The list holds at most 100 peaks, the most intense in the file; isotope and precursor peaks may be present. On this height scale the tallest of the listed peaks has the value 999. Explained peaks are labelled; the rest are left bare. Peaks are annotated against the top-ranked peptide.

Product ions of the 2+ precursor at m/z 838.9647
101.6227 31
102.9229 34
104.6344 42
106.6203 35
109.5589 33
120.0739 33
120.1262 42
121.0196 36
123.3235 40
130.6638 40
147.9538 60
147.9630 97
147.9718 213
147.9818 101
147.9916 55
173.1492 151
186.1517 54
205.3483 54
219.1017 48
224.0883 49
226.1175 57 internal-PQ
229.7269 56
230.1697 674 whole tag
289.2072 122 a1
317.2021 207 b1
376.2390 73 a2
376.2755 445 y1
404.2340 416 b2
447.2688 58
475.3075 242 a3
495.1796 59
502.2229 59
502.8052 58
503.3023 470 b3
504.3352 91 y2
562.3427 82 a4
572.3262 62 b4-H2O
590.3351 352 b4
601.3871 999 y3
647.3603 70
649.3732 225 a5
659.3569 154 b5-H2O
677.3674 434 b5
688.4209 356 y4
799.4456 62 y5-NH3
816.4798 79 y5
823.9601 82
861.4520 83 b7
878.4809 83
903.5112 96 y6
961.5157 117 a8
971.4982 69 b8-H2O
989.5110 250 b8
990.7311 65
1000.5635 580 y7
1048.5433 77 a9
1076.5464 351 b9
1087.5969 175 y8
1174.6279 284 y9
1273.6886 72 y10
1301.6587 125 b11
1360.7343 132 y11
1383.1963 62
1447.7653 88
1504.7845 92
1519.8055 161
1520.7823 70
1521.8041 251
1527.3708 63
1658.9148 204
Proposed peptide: [TMT6plex]-SSVSSPSQSPQK[TMT6plex] 0.99
Modified residues: a TMT 6/10/11-plex tag on the N-terminus and a TMT 6/10/11-plex tag on K12
Chemical formula: C65[13C]8H123N17[15N]2O25
Calculated mass: 1675.9147 Da
Precursor mass error: +0.1 ppm
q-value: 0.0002
Measured neutral mass: 1675.915 Da
Residues the ladder does not order: none

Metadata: The sample was prepared from Canis lupus familiaris. Conditions of this sample: strain: MDCK-II. Cleavage enzyme: trypsin. The instrument used was Orbitrap Fusion Lumos.